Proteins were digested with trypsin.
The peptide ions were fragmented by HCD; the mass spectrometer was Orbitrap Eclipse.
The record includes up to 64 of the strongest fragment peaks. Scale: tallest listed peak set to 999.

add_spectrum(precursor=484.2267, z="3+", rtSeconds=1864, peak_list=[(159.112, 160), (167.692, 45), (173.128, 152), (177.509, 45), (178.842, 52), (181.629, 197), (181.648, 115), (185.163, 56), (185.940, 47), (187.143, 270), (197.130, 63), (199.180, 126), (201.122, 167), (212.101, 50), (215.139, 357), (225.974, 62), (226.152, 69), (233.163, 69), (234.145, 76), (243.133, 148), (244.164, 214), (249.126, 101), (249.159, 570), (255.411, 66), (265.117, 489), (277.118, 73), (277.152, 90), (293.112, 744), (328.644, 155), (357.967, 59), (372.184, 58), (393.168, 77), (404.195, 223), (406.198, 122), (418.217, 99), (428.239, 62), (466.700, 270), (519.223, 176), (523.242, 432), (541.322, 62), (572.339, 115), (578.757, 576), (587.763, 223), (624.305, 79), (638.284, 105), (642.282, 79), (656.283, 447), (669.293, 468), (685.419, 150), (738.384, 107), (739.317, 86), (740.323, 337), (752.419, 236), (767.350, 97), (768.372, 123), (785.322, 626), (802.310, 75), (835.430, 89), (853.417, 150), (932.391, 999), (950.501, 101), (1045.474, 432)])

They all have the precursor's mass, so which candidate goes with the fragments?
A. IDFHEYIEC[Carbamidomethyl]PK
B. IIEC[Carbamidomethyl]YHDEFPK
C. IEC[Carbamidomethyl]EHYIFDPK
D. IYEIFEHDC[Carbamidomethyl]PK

The answer is D.

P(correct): 0.99
Peak annotations:
y2 +PK 244.164
y3 +C[Carbamidomethyl] 404.195
y4 +D 519.223
y5 +H 656.283
y5^2+ 328.644
y6 +E 785.322
y6^2+ 393.168
y7 +F 932.391
y7^2+ 466.700
y8 +I 1045.474
y8^2+ 523.242
y9^2+ +E 587.763
y10^2+ +Y 669.293
b2 +IY 277.152
b3 +E 406.198
y9-H2O^2+ 578.757
a2 249.159
internal-EI-CO 215.139
internal-EI 243.133
internal-YE-CO 265.117
internal-FE 277.118
internal-YE 293.112